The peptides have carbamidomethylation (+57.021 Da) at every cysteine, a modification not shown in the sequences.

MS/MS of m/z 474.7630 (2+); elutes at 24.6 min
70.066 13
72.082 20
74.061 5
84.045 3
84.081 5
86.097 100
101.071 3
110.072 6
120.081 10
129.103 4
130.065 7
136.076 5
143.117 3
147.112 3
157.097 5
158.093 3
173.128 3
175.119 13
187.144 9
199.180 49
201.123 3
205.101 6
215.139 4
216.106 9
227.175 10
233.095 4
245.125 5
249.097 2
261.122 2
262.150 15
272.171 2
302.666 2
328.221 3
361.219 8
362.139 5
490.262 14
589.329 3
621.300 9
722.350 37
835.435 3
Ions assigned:
175.12 → y1
262.15 → y2
361.22 → y3
490.26 → y4
621.30 → y5
722.35 → y6
835.44 → y7
227.18 → b2
328.22 → b3
158.09 → y1-17
245.13 → y2-17
199.18 → a2
187.14 → int(IT-28)
205.10 → int(TM-28)
215.14 → int(IT)
233.10 → int(TM)
362.14 → int(TME)
72.08 → immonium V
74.06 → immonium T
84.05 → immonium E-18
86.10 → immonium L/I
Shortlist:
  LITMEVSR (99%)
Chemical formula: C40H73N11O13S; Monoisotopic mass: 947.5110 Da; Mass error: +0.5 ppm; Share of listed intensity explained: 78%; Bonds covered: 7 of 7; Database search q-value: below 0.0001; Protein: Microtubule associated protein 1A (EmuJ_000733000, A0A068Y5F7); Position in protein: 391-398; Observed mass: 947.511 Da; Residues whose order the peaks leave open: none

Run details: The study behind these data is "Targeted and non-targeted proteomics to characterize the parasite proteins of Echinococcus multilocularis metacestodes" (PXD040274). Sample organism: Echinococcus multilocularis. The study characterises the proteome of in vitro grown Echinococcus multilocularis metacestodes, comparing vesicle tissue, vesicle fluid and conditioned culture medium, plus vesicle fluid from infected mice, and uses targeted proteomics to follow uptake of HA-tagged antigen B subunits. Sample conditions: material: metacestode vesicle tissue; method: nanoLC C18, Q Exactive, data-dependent label-free. Protease for the digest: trypsin. Fragmented using HCD.